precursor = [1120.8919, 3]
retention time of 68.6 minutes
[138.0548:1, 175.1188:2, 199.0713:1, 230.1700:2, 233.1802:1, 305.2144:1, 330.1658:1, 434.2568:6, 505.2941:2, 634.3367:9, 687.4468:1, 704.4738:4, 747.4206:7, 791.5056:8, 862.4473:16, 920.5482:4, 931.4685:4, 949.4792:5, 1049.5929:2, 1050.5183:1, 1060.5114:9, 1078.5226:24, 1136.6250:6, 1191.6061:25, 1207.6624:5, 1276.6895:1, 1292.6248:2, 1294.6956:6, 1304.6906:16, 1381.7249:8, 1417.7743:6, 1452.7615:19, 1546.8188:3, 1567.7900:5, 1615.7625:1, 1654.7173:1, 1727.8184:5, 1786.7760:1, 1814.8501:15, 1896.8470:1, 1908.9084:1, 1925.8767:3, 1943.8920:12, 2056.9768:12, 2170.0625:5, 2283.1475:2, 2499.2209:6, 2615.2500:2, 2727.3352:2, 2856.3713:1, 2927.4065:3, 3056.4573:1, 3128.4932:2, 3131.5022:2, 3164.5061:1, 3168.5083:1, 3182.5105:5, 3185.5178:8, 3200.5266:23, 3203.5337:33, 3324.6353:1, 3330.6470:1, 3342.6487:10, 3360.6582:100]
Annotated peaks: 175.1188 y1 +R, 704.4738 y3 +PK[TMTpro], 791.5056 y4 +S, 920.5482 y5 +E, 1049.5929 y6 +E, 1136.6250 y7 +S, 1207.6624 y8 +A, 1294.6956 y9 +S, 1381.7249 y10 +S, 1452.7615 y11 +A, 1567.7900 y12 +D, 1727.8184 y13 +C[Carbamidomethyl], 1814.8501 y14 +S, 1943.8920 y15 +E, 2056.9768 y16 +I, 2170.0625 y17 +I, 2283.1475 y18 +L, 2499.2209 y20 +SE, 2727.3352 y22 +LD, 2856.3713 y23 +E, 2927.4065 y24 +A, 434.2568 b1 +[TMTpro]-E, 505.2941 b2 +A, 634.3367 b3 +E, 747.4206 b4 +L, 862.4473 b5 +D, 949.4792 b6 +S, 1078.5226 b7 +E, 1191.6061 b8 +L, 1304.6906 b9 +I, 1417.7743 b10 +I, 1546.8188 b11 +E, 1908.9084 b14 +SC[Carbamidomethyl]D, 687.4468 y3-NH3, 1276.6895 y9-H2O, 1925.8767 y15-H2O, 931.4685 b6-H2O, 1060.5114 b7-H2O, 3360.6582 precursor, 330.1658 internal SEL, 305.2144 tag ion
Peptide: [TMTpro]-EAELDSELIIESC[Carbamidomethyl]DASSASEESPK[TMTpro]R
P(correct): 0.99
Modified residues: a TMTpro tag on the N-terminus, carbamidomethylation on C13 and a TMTpro tag on K24
Molecular formula: C127[13C]14H232N32[15N]4O55S
Theoretical neutral mass: 3359.6536 Da
Precursor error: +0.1 ppm
Neutral mass: 3359.654 Da
Residues the ladder does not order: P23-K24

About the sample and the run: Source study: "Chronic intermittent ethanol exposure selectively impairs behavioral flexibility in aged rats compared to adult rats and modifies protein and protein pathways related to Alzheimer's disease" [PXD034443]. The sample was prepared from Rattus norvegicus. Recorded for this sample: material: hippocampus; time: aged (70 weeks old at start); tmt mix: ethanol gavage and water gavage rats; fraction: 5. The protease used was trypsin. Source instrument: Q Exactive HF.